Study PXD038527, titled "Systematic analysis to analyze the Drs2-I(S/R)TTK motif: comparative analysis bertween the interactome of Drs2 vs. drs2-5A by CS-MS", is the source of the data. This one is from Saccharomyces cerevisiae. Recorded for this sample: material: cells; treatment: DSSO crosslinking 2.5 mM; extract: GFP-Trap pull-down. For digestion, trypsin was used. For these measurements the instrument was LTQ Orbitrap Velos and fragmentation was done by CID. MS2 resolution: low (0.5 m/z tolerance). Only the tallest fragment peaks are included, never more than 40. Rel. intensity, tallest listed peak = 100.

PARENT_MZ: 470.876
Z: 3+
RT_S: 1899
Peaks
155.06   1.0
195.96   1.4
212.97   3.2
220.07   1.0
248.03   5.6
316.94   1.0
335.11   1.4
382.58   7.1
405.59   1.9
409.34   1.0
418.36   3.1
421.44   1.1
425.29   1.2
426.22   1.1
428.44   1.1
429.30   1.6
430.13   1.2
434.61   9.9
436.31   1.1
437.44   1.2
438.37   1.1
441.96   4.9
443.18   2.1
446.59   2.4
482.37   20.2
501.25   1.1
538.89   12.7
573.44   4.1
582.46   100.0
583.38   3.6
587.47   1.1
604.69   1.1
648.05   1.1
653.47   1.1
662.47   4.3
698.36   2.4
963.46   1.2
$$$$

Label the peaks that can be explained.
y5 at 698.36, y6++ at 418.36, y7++ at 446.59, y8++ at 482.37, y9++ at 538.89, y10++ at 582.46, y11++ at 662.47, y11+++ at 441.96, b2 at 248.03, y10-H2O++ at 573.44

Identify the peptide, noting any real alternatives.
SC[Carbamidomethyl]SIAGHC[Carbamidomethyl]YIDK
Estimated confidence: near certain

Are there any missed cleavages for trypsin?
Zero missed sites.

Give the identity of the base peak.
m/z 582.46 corresponds to y10++, i.e. the last 10 residues (SIAGHCYIDK), charge 2+.

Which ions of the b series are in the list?
b2.

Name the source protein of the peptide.
Phospholipid-transporting ATPase DRS2 (DRS2, P39524), residues 574 to 585.